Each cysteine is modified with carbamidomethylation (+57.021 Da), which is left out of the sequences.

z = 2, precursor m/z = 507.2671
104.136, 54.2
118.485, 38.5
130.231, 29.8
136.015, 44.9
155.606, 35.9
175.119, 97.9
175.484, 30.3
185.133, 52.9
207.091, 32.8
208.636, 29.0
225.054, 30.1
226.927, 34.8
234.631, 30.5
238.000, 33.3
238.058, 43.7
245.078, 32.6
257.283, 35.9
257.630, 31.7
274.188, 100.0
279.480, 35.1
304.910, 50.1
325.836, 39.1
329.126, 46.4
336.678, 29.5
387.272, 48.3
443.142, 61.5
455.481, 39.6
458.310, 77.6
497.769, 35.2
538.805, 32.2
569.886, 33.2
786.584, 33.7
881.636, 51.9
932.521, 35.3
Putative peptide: (-17.03)-QSDELALVR (0.99)
Mods: cyclisation to pyroglutamate on the N-terminus; Error: +0.7 ppm; Intensity explained: 26%; Bonds covered: 5 of 8; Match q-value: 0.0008; Taxon: Mus musculus; Precursor neutral mass: 1012.520 Da
Peak labels: 175.119 y1, 274.188 y2, 387.272 y3, 458.310 y4, 443.142 b4

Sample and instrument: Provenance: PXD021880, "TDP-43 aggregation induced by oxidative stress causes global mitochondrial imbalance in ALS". In terms of species, the sample is from Mus musculus. Digestion of the proteins employed trypsin. Acquired on Q Exactive HF. Multiply charged fragments may be listed at their singly charged m/z, since the data were charge-deconvoluted.